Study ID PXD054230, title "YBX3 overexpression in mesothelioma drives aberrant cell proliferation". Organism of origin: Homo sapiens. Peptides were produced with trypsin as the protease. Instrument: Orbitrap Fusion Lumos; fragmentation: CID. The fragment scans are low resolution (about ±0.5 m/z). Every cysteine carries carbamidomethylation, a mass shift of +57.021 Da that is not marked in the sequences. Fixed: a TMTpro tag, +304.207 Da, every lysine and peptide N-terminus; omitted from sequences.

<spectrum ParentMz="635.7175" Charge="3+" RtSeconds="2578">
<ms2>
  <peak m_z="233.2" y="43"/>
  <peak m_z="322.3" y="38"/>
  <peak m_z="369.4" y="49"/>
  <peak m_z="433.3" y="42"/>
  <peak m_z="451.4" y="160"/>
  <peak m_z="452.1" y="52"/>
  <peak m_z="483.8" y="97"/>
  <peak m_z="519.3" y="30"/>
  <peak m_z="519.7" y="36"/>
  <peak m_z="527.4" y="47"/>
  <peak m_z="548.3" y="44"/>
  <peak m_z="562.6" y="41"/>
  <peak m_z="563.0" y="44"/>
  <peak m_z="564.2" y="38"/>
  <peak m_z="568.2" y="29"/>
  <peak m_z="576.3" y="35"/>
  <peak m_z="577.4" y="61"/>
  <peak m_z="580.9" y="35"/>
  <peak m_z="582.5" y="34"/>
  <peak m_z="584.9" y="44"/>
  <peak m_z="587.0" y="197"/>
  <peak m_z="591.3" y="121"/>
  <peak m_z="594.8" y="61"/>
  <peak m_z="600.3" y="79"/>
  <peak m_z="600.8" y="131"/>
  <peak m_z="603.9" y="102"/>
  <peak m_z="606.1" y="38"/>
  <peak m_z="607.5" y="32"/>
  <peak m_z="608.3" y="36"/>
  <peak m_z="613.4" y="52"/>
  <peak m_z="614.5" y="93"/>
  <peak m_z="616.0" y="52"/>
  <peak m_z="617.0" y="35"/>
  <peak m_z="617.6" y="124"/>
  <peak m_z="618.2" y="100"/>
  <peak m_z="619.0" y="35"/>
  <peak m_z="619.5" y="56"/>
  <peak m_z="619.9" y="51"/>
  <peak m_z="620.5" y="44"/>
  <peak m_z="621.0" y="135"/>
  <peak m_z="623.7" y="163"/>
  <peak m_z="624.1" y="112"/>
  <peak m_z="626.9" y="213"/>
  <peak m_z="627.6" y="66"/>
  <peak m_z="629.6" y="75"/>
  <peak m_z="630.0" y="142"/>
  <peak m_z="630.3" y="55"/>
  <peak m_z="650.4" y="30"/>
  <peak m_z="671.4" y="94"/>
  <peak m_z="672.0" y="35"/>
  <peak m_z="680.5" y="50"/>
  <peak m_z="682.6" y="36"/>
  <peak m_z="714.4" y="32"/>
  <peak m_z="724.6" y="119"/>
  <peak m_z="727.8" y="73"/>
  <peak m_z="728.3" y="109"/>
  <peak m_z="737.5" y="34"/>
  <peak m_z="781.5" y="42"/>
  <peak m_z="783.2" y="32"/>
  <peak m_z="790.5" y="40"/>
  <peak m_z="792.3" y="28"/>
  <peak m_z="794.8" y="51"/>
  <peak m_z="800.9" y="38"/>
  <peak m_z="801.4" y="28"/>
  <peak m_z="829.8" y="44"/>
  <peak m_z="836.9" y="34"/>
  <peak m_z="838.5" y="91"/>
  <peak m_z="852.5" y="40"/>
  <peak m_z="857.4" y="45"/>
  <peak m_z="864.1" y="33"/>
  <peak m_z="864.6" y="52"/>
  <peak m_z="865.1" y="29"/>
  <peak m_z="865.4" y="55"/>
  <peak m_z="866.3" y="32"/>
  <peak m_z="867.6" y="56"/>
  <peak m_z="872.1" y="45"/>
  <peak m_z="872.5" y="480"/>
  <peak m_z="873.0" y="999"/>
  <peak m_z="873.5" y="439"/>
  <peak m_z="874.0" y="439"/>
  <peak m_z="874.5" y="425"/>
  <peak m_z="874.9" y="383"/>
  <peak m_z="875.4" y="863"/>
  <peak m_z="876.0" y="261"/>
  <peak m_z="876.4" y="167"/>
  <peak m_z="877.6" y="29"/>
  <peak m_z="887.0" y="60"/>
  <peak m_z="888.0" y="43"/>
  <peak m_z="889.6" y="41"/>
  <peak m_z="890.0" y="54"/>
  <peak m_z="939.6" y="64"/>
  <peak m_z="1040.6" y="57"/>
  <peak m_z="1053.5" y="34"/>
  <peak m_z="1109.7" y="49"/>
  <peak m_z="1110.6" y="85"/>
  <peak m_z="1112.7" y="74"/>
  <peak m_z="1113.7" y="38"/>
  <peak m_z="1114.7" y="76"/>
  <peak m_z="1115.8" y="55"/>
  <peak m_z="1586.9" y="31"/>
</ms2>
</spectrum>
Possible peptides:
1. KQTSQCLK (very likely)
Chemical formula: C64[13C]21H148N16[15N]6O23S | Calculated monoisotopic mass: 1904.1335 Da | Precursor mass error: -1.5 ppm | Backbone bonds with an ion: 7 of 7 | Species: Homo sapiens | Measured neutral mass: 1904.131 Da
Explained peaks:
451.4 → y1+
630.0 → p-H2O+++
591.3 → b5++
724.6 → y3+
728.3 → b7++
483.8 → b3++
671.4 → b6++
939.6 → y5+
1040.6 → y6+
865.4 → b2+
527.4 → b4++
584.9 → y7++
852.5 → y4+
1053.5 → b4+
737.5 → b1+
866.3 → b2+ isotope